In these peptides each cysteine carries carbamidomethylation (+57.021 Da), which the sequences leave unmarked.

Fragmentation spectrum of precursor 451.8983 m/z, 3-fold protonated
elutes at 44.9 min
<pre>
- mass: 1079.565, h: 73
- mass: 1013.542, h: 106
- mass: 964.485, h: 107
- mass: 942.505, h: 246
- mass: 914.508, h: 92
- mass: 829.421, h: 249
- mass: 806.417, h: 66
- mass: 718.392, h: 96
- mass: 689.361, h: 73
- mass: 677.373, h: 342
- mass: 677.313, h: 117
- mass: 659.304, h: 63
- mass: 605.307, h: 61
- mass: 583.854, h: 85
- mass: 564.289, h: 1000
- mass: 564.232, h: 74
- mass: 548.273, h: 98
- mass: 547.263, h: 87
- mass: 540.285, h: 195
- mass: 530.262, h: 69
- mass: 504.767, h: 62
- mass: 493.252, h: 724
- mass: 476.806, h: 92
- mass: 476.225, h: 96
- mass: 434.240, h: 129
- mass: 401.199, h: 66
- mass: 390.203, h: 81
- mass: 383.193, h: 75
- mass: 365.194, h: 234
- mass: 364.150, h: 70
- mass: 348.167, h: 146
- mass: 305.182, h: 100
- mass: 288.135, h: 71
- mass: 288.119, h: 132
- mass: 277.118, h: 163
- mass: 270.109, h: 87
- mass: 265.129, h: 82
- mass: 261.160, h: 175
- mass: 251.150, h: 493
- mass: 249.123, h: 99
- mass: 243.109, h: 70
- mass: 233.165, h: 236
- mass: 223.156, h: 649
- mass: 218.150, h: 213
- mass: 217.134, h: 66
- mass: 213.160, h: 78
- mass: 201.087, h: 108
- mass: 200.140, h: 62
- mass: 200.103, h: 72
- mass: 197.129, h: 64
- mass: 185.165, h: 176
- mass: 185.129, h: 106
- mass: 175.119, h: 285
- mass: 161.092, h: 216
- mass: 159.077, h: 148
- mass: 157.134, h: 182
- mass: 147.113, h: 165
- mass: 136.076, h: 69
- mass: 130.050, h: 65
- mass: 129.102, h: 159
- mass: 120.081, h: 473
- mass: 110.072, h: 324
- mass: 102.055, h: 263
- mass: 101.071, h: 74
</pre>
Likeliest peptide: IFESAELAQW[Trp->Kynurenin]R 90%
Elemental formula: C61H92N16O19; Calculated monoisotopic mass: 1352.6725 Da; Precursor error: +0.4 ppm; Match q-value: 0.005; Taxon: Cupriavidus necator
What each peak is: 101.071 is imm. Q; 102.055 is imm. E; 120.081 is imm. F; 157.134 is internal LA-CO; 159.077 is internal SA; 175.119 is y1; 185.129 is internal LA; 200.103 is internal AQ; 201.087 is internal AE; 233.165 is a2; 249.123 is internal FE-CO; 261.160 is b2; 270.109 is internal ESA-H2O; 277.118 is internal FE; 288.119 is internal ESA; 348.167 is y2-NH3; 364.150 is internal FES; 365.194 is y2; 390.203 is b3; 476.225 is y3-NH3; 493.252 is y3; 530.262 is b5-H2O; 547.263 is y9^2+; 548.273 is b5; 564.289 is y4; 659.304 is b6-H2O; 677.313 is b6; 677.373 is y5; 806.417 is y6; 964.485 is y8

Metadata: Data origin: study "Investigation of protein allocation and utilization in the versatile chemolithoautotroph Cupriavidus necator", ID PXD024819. The biological material was derived from Cupriavidus necator H16. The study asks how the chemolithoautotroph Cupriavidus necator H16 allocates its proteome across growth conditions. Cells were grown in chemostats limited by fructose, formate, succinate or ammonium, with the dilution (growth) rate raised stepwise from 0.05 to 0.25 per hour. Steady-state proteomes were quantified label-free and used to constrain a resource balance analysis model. Recorded for this sample: strain: H16 (DSM 428); genome: GCA_000009285.2; material: whole cells; setting: chemostat steady state; medium: minimal medium, ammonium limitation (fructose carbon source); dilution rate: 0.25 per hour. Peptides were generated by digestion with trypsin. Acquired on Q Exactive HF with HCD.